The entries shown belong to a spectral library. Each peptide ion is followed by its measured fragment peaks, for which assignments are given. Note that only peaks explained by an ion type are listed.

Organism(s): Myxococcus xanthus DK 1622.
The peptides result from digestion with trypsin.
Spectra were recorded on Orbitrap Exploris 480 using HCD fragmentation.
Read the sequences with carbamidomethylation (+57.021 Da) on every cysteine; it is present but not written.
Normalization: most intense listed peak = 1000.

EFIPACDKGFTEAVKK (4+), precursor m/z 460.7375
257.197; 30 y2-18
259.108; 66 b2-18
275.208; 90 y2
277.118; 124 b2
329.128; 29 int(PAC)
338.206; 30 y6(2+)
363.440; 158 y13(4+)
363.690; 114 y13(4+) 13C
372.194; 20 b3-18
374.274; 30 y3
390.203; 17 b3
444.153; 49 int(PACD)
445.315; 91 y4
451.899; 35 y12(3+)
484.250; 1000 y13(3+)
521.944; 22 y14(3+)
561.809; 24 y10(2+)
574.357; 51 y5
629.270; 18 int(PACDKG)
632.820; 29 y11-18(2+)
633.315; 29 y11-17(2+)
641.828; 180 y11(2+)
668.341; 38 y12-18(2+)
675.404; 77 y6
677.345; 250 y12(2+)
725.872; 116 y13(2+)
822.466; 23 y7
879.496; 65 y8
Reliability: 99%

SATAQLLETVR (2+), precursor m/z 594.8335
260.122; 223 b3
313.151; 237 b4-18
375.235; 245 y3
504.279; 480 y4
585.832; 253 p-18(2+)
617.365; 709 y5
730.449; 968 y6
841.483; 188 y7-17
858.505; 1000 y7
929.534; 765 y8
1030.595; 257 y9
Reliability: 99%

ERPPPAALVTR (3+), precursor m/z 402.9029
269.126; 256 b2-17
276.169; 511 y2
289.159; 393 b5(2+)
365.193; 205 b3-18
375.237; 1000 y3
383.204; 947 b3
488.320; 910 y4
559.357; 725 y5
560.292; 240 b5-17
620.350; 235 a6
630.399; 322 y6
648.344; 818 b6
691.392; 356 a7
719.379; 564 b7
Reliability: 99%

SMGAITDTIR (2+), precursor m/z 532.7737
276.102; 198 b3
288.204; 63 y2
347.138; 122 b4
389.250; 95 y3
395.230; 78 y7(2+)
504.279; 96 y4
605.326; 378 y5
658.289; 28 b7-18
718.410; 320 y6
789.445; 143 y7
846.468; 1000 y8
Reliability: 99%

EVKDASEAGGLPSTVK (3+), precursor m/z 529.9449
266.161; 369 y5(2+)
268.130; 125 int(PST-18)
286.139; 85 int(PST)
347.229; 82 y3
357.210; 76 b3
371.175; 71 b7-18(2+)
385.207; 109 int(PSTV)
406.690; 67 b8-18(2+)
434.263; 99 y4
435.207; 119 b9-18(2+)
454.228; 92 b4-18
463.723; 67 b10-18(2+)
513.298; 83 y5-18
520.266; 78 b11-18(2+)
525.264; 198 b5-18
612.297; 161 b6-18
644.403; 97 y6
701.422; 350 y7
741.336; 273 b7-18
758.442; 1000 y8
829.482; 289 y9
926.424; 116 b10-18
944.436; 247 b10
Reliability: 99%